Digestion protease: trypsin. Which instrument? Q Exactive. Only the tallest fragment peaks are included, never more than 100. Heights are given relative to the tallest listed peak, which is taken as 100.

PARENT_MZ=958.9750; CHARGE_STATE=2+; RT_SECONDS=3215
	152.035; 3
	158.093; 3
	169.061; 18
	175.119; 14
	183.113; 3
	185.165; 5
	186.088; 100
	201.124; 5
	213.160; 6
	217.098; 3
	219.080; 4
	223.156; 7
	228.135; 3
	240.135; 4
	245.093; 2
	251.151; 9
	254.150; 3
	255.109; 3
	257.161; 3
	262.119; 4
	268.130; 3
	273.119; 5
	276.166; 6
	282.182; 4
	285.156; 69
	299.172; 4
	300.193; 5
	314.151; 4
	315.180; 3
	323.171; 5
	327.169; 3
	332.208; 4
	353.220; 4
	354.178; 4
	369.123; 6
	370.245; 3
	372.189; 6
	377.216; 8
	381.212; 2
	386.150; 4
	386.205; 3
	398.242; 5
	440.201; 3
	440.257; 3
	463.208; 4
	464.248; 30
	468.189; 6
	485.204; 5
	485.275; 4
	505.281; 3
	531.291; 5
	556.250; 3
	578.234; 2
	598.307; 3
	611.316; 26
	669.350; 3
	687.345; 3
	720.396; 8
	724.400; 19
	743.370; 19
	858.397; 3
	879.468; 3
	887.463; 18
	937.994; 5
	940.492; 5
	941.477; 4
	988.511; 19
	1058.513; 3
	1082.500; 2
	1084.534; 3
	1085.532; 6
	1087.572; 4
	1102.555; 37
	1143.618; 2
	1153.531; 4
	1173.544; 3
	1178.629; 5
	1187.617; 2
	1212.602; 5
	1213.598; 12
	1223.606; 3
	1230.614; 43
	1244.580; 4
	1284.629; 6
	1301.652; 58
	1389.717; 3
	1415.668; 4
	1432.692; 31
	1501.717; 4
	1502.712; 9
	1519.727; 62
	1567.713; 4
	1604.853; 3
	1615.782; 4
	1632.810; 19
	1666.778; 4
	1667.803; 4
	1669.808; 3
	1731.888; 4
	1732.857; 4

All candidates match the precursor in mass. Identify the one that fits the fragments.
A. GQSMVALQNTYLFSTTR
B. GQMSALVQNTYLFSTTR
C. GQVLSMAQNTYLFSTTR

Final answer: C, GQVLSMAQNTYLFSTTR.

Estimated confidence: very likely
Interpreted peaks: a2 158.09 | b2-NH3 169.06 | y1 175.12 | internal LS-H2O 183.11 | internal VL-CO 185.17 | b2 186.09 | internal LS 201.12 | internal VL 213.16 | internal SM 219.08 | internal QV 228.14 | a3 257.16 | b3-NH3 268.13 | y2 276.17 | internal VLS-H2O 282.18 | b3 285.16 | internal VLS 300.19 | a4 370.25 | y3 377.22 | b4-NH3 381.21 | b4 398.24 | y4 464.25 | b5 485.28 | b6-H2O 598.31 | y5 611.32 | b7 687.35 | y6 724.40 | y7 887.46 | y8 988.51 | y9-NH3 1085.53 | y9 1102.56 | y10-H2O 1212.60 | y10-NH3 1213.60 | y10 1230.61 | y11-NH3 1284.63 | y11 1301.65 | y12-NH3 1415.67 | y12 1432.69 | y13-H2O 1501.72 | y13 1519.73 | y14-NH3 1615.78 | y14 1632.81 | y15 1731.89